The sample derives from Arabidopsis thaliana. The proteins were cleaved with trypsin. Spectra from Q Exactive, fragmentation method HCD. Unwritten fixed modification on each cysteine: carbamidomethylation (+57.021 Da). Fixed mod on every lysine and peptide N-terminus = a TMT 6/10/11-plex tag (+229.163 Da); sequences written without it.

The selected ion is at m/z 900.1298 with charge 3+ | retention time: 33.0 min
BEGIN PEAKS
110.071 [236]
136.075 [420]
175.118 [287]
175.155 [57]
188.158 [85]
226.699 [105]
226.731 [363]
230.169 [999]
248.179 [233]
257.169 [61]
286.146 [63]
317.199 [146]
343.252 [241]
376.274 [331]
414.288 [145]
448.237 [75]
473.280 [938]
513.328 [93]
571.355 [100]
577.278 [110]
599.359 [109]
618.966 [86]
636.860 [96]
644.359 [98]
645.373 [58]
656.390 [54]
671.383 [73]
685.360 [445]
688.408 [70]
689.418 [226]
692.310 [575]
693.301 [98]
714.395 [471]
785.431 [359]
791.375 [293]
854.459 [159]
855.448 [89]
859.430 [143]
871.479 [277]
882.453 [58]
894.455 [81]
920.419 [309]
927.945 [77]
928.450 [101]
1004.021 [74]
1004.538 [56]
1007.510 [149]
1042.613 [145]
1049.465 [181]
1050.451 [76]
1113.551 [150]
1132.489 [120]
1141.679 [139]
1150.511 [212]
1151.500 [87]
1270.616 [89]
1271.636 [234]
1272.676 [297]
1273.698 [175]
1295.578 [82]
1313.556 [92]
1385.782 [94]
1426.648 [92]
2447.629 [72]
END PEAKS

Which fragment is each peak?
175.118 is y1, 473.280 is y4, 685.360 is y6, 1042.613 is y7, 1141.679 is y8, 571.355 is y8^2, 636.860 is y9^2, 1385.782 is y10, 1004.021 is y15^2, 317.199 is b1, 448.237 is b2, 577.278 is b3, 692.310 is b4, 791.375 is b5, 920.419 is b6, 1049.465 is b7, 1150.511 is b8, 1313.556 is b9, 1426.648 is b10, 1007.510 is b13^2, 1113.551 is b15^2, 286.146 is y2-NH3, 1132.489 is b8-H2O, 1295.578 is b9-H2O, 894.455 is prec-NH3^3, 136.075 is Y immonium, 230.169 is cleaved tag, 1004.538 is y15^2 M+1, 1151.500 is b8 M+1

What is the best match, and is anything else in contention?
SMEDVEETYIMVKPDGIQR
Confidence: almost certain

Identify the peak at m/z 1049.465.
Ion: b7. m/z: 1049.465. Corresponds to the first 7 residues (SMEDVEE), charge 1+.

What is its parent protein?
Nucleoside diphosphate kinase II, chloroplastic (NDPK2, O64903), residues 79 to 97 (other genes whose proteins hold it: 1).

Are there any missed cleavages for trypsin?
No, none.

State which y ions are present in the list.
y1, y4, y6, y7, y8, y9, y10 and y15.